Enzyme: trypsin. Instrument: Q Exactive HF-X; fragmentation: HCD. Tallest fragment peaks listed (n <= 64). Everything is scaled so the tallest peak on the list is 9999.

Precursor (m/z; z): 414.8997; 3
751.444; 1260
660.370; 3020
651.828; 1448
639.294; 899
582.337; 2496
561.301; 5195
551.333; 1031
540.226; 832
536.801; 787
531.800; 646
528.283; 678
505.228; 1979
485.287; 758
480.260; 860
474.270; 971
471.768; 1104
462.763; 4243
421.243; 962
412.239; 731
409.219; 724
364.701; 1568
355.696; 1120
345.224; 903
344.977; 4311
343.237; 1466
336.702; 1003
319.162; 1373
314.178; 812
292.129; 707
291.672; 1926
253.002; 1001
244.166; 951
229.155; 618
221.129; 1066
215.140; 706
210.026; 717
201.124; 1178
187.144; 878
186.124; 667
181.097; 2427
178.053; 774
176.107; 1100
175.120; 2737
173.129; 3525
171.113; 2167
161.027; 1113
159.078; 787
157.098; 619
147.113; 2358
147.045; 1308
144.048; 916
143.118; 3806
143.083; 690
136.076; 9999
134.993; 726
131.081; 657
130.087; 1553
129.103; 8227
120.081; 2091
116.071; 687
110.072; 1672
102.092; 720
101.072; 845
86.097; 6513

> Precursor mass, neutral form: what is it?
1241.677 Da, the result of (m/z minus 1.00728) times 3.

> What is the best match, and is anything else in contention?
YQSITVHAPVK
Reliability: very strong, 99%
Alternatives: none found

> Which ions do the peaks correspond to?
- immonium Y, 136.08
- y1-H2O+, 129.10
- immonium L/I, 86.10
- y1+, 147.11
- immonium H, 110.07
- y1-NH3+, 130.09
- y3+, 343.24
- y7+, 751.44
- y5+, 551.33
- immonium Q, 101.07
- precursor-NH3+++, 409.22
- b2+, 292.13
- y10-NH3++, 531.80
- y2-NH3+, 229.16